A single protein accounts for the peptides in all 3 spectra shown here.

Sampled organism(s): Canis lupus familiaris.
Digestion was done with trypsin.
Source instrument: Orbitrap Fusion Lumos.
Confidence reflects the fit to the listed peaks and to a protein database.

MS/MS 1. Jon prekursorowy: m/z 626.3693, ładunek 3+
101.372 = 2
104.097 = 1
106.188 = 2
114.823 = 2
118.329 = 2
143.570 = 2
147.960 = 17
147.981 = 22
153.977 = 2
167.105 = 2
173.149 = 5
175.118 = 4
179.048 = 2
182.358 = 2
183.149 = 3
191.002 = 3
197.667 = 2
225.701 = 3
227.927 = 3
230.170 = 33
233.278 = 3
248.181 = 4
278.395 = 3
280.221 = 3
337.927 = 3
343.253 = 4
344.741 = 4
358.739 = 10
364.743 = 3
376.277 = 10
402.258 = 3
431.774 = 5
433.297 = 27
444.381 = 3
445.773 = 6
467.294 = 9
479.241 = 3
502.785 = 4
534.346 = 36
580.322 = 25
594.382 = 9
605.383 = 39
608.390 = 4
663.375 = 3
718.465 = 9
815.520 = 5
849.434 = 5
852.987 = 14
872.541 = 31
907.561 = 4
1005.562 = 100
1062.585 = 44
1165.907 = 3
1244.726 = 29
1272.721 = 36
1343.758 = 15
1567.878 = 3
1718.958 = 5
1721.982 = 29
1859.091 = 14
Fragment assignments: 376.28 y1 +K[+229.1629] | 433.30 y2 +G | 534.35 y3 +T | 605.38 y4 +A | 718.47 y5 +L | 815.52 y6 +P | 872.54 y7 +G | 358.74 b2 2+ +[+229.1629]-K[+229.1629]E | 402.26 b3 2+ +S | 445.77 b4 2+ +S | 1005.56 b5 +D | 1062.59 b6 +G | 580.32 b7 2+ +P | 1272.72 b8 +L | 1343.76 b9 +A | 663.38 b9-H2O 2+ | 1244.73 a8 | 230.17 whole tag
Proposed peptides: {"[+229.1629]-K[+229.1629]ESSDGPLATGK[+229.1629]": 0.99}

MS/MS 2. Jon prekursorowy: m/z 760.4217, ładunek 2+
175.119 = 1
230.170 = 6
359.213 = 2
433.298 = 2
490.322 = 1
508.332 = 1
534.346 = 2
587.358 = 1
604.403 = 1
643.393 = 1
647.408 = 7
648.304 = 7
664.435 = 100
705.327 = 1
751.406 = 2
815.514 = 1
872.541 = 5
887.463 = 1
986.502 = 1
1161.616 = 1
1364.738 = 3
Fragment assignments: 433.30 y2 +GK[+229.1629] | 534.35 y3 +T | 815.51 y6 +PLA | 872.54 y7 +G | 359.21 b1 +[+229.1629]-E | 648.30 b4 +SSD | 705.33 b5 +G | 986.50 b8 +PLA | 230.17 whole tag
Proposed peptides: {"[+229.1629]-ESSDGPLATGK[+229.1629]": 0.99}

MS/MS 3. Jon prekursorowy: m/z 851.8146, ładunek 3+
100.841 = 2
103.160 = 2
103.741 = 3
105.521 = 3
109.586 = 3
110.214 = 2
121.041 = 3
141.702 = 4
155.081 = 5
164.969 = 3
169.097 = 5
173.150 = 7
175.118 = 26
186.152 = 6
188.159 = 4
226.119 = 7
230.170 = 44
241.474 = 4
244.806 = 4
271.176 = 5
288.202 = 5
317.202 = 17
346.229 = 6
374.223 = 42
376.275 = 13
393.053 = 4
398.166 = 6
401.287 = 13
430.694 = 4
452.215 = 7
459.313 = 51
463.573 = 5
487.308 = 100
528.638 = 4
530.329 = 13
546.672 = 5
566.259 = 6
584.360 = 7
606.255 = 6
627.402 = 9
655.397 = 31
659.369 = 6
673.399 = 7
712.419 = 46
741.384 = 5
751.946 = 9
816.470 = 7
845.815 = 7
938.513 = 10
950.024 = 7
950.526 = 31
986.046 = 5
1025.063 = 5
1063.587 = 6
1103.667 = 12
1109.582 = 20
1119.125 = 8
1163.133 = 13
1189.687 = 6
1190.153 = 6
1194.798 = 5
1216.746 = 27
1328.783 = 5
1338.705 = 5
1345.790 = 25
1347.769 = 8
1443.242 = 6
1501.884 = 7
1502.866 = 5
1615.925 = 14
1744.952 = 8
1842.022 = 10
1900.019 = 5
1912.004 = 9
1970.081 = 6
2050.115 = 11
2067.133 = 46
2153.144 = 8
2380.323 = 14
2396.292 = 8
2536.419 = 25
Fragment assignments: 175.12 y1 +R | 288.20 y2 +I | 401.29 y3 +L | 530.33 y4 +E | 659.37 y5 +E | 1103.67 y7 +SK[+229.1629] | 1216.75 y8 +L | 1345.79 y9 +E | 673.40 y9 2+ | 1501.88 y11 +GV | 1615.93 y12 +N | 1744.95 y13 +E | 1842.02 y14 +P | 950.02 y15 2+ +G | 1970.08 y16 +A | 2067.13 y17 +P | 1119.13 y19 2+ +GL | 317.20 b1 +[+229.1629]-S | 374.22 b2 +G | 487.31 b3 +L | 584.36 b4 +P | 655.40 b5 +A | 712.42 b6 +G | 938.51 b8 +PE | 1109.58 b10 +NG | 2153.14 b17 | 1190.15 b19 2+ +LI | 271.18 y2-NH3 | 2050.12 y17-NH3 | 1025.06 y17-H2O 2+ | 346.23 a2 | 459.31 a3 | 627.40 a5 | 845.82 precursor-H2O 3+ | 155.08 int. GP | 169.10 int. PA | 226.12 int. PAG | 398.17 int. GPEN | 452.22 int. PAGPE | 566.26 int. PAGPEN | 230.17 whole tag
Proposed peptides: {"[+229.1629]-SGLPAGPENGVELSK[+229.1629]EELIR": 0.99}

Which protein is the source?
Signal recognition particle receptor subunit alpha (SRPRA, P06625).

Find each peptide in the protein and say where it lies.
KESSDGPLATGK (174-185), ESSDGPLATGK (175-185), SGLPAGPENGVELSKEELIR (192-211).

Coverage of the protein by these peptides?
They account for 32 of the protein's 638 residues (5%).